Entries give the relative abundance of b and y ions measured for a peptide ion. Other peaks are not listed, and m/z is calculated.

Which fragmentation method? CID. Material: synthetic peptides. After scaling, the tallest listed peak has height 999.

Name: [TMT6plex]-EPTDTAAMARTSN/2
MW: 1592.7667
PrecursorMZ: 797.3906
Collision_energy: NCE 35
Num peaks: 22
359.213 430 b(1)
456.266 10 b(2)
477.242 20 y(4)
548.279 30 y(5)
557.313 40 b(3)
618.288 20 y(12)²⁺
637.324 170 b(10)²⁺
672.340 999 b(4)
679.319 60 y(6)
687.848 50 b(11)²⁺
731.364 290 b(12)²⁺
750.356 60 y(7)
773.388 90 b(5)
821.393 30 y(8)
844.425 70 b(6)
915.462 160 b(7)
922.441 699 y(9)
1037.468 40 y(10)
1046.503 100 b(8)
1117.540 60 b(9)
1138.516 20 y(11)
1235.568 649 y(12)

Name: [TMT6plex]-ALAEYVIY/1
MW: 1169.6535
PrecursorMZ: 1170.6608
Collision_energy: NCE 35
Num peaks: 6
414.291 50 b(2)
485.328 70 b(3)
614.371 280 b(4)
777.434 559 b(5)
876.503 999 b(6)
989.587 869 b(7)

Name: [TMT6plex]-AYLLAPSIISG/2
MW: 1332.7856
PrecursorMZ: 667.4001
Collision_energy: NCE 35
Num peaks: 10
276.155 114 y(3)
464.271 86 b(2)
573.324 713 y(6)
577.355 86 b(3)
644.361 371 y(7)
690.439 342 b(4)
757.445 29 y(8)
761.476 999 b(5)
945.561 29 b(7)
1058.645 371 b(8)

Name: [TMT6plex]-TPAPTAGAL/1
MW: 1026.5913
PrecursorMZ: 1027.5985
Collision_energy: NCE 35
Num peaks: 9
331.198 140 y(4)
499.308 440 b(3)
529.298 529 y(6)
596.361 10 b(4)
600.335 30 y(7)
697.408 999 b(5)
768.445 410 b(6)
825.467 310 b(7)
896.504 669 b(8)

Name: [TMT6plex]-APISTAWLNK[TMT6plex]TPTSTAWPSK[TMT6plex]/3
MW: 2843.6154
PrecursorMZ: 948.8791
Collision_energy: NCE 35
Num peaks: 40
301.207 120 b(1)
376.276 150 y(1)
398.260 20 b(2)
463.308 60 y(2)
511.344 40 b(3)
560.361 769 y(3)
598.376 50 b(4)
699.424 60 b(5)
746.440 290 y(4)
770.461 410 b(6)
817.477 140 y(5)
821.490 769 b(11)²⁺
831.485 100 y(11)²⁺
870.016 20 b(12)²⁺
888.506 210 y(12)²⁺
918.525 110 y(6)
920.540 180 b(13)²⁺
956.540 90 b(7)
964.056 70 b(14)²⁺
1005.557 180 y(7)
1014.580 160 b(15)²⁺
1038.088 140 y(14)²⁺
1050.099 270 b(16)²⁺
1069.624 120 b(8)
1073.607 110 y(15)²⁺
1106.604 40 y(8)
1124.130 30 y(16)²⁺
1143.138 509 b(17)²⁺
1167.646 170 y(17)²⁺
1183.667 50 b(9)
1191.665 20 b(18)²⁺
1203.657 589 y(9)
1224.189 30 y(18)²⁺
1235.181 40 b(19)²⁺
1272.715 999 y(19)²⁺
1304.705 140 y(10)
1540.925 20 b(10)
1641.973 40 b(11)
1661.963 20 y(11)
1776.006 20 y(12)

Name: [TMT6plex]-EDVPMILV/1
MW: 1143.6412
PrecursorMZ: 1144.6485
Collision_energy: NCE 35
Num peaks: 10
359.213 40 b(1)
474.240 629 b(2)
475.295 10 y(4)
572.348 70 y(5)
573.308 669 b(3)
670.361 50 b(4)
671.416 20 y(6)
801.401 360 b(5)
914.485 999 b(6)
1027.570 929 b(7)

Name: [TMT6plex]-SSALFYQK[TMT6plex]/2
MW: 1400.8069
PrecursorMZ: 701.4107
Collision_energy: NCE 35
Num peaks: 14
317.202 160 b(1)
376.276 519 y(1)
404.234 250 b(2)
475.271 669 b(3)
504.334 490 y(2)
588.355 879 b(4)
667.398 929 y(3)
735.424 709 b(5)
814.466 999 y(4)
898.487 420 b(6)
927.550 509 y(5)
998.587 340 y(6)
1026.546 300 b(7)
1085.619 320 y(7)

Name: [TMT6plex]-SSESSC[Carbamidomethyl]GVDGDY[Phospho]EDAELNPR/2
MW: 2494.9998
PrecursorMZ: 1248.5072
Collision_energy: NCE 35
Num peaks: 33
386.215 30 y(3)
499.299 80 y(4)
533.277 60 b(3)
620.309 90 b(4)
628.341 30 y(5)
699.378 360 y(6)
707.341 70 b(5)
814.405 80 y(7)
815.325 20 y(14)²⁺
867.372 40 b(6)
895.340 20 y(15)²⁺
924.393 60 b(7)
938.856 20 y(16)²⁺
943.448 20 y(8)
1023.461 170 b(8)
1090.410 10 y(19)²⁺
1138.488 999 b(9)
1186.478 310 y(9)
1195.510 659 b(10)
1301.505 20 y(10)
1310.537 260 b(11)
1358.526 839 y(11)
1473.553 110 y(12)
1553.566 30 b(12)
1572.621 10 y(13)
1629.643 40 y(14)
1682.609 40 b(13)
1789.673 20 y(15)
1797.636 180 b(14)
1868.673 10 b(15)
1876.706 30 y(16)
1963.738 40 y(17)
1997.716 40 b(16)